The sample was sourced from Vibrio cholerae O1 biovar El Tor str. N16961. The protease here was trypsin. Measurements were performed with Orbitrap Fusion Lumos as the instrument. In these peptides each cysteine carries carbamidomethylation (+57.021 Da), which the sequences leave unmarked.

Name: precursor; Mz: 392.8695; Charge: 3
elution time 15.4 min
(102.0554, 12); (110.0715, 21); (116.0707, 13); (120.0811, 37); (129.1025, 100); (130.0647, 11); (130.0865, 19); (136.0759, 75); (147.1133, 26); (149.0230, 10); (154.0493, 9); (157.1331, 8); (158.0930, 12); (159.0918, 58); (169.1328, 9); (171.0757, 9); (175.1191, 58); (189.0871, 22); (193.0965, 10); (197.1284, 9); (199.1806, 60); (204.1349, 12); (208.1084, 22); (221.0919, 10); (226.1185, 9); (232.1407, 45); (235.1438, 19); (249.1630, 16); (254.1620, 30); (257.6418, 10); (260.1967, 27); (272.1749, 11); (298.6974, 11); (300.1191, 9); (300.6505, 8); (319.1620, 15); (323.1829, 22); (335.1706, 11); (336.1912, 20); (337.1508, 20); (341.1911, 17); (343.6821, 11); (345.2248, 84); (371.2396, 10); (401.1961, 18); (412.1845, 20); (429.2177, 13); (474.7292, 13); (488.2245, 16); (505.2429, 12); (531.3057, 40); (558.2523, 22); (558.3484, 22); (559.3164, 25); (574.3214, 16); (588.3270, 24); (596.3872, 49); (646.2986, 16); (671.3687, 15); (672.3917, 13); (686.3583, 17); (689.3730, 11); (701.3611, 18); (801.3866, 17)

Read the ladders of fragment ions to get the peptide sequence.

Given a precursor m/z of 392.8695 and a charge of 3+, the neutral mass equals 1175.587 Da.

Series: y; read from: C-terminus; start: water plus a proton (19.018):
y1 175.1191: +156.1013 = R
y2 232.1407: +57.0216 = G
y3 345.2248: +113.0841 = L/I
y4 531.3057: +186.0809 = W
y5 588.3270: +57.0213 = G
y6 689.3730: +101.0460 = T
From the final y ion to the full peptide (MH+): 487.22 = residues not identified by this step

Series: b; read from: N-terminus; start: a proton (1.007):
b2 254.1620: +253.1547 = possibly P + R (order not shown)
b3 341.1911: +87.0291 = S
b4 488.2245: +147.0334 = M(+15.99)
b6 646.2986: +158.0741 = possibly A + S, or G + T (order not shown)

These steps get as far as [gap 253.1547]SM[Oxidation]TGWLGR, leaving the gaps open. Mass does not tell L from I, so L stands for either.

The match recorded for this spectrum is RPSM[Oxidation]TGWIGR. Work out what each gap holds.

The gap of 253.1547 is RP, calculated 253.154.
Calculated mass 1175.587 Da; observed 1175.587 Da.

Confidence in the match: 99%
What each peak is:
- y1, 175.12
- y2, 232.14
- y3, 345.22
- y4, 531.31
- y5, 588.33
- y6, 689.37
- b2, 254.16
- b3, 341.19
- b4, 488.22
- b6, 646.30
- y1-NH3, 158.09
- y4-NH3 2+, 257.64
- y6-H2O, 671.37
- b3-H2O, 323.18
- immonium W, 159.09